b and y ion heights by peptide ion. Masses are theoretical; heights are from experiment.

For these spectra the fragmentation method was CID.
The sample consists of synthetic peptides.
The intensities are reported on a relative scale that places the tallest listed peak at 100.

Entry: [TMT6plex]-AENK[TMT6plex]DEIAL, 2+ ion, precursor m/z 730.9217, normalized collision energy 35
301.207 3 b(1)
430.250 6 b(2)
451.279 4 b(4)++
459.279 1 y(6)++
508.792 100 b(5)++
544.293 2 b(3)
573.314 96 b(6)++
629.856 86 b(7)++
665.374 51 b(8)++
917.551 2 y(6)
1016.578 2 b(5)
1031.593 7 y(7)
1145.620 1 b(6)
1160.636 3 y(8)

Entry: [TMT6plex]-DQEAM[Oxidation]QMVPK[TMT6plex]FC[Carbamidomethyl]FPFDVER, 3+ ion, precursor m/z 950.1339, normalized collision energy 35
403.230 25 y(3)
602.298 17 b(3)
673.335 17 b(4)
762.378 8 y(6)
835.932 100 y(11)++
885.466 25 y(12)++
909.446 17 y(7)
1015.016 17 y(14)++
1079.470 8 b(7)
1178.538 17 b(8)
1223.586 25 b(16)++
1337.641 17 b(18)++
1670.856 17 y(11)

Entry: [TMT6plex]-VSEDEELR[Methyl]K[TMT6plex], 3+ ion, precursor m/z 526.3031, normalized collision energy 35
188.642 1 y(1)++
329.239 7 b(1)
330.242 100 y(3)++
376.276 21 y(1)
416.271 3 b(2)
516.798 16 y(6)++
545.313 7 b(3)
546.393 3 y(2)
581.319 2 y(7)++
601.317 5 b(8)++
624.835 21 y(8)++
659.477 6 y(3)
660.340 51 b(4)
788.519 1 y(4)
789.383 14 b(5)
917.562 2 y(5)
918.425 31 b(6)
1031.509 3 b(7)
1032.589 1 y(6)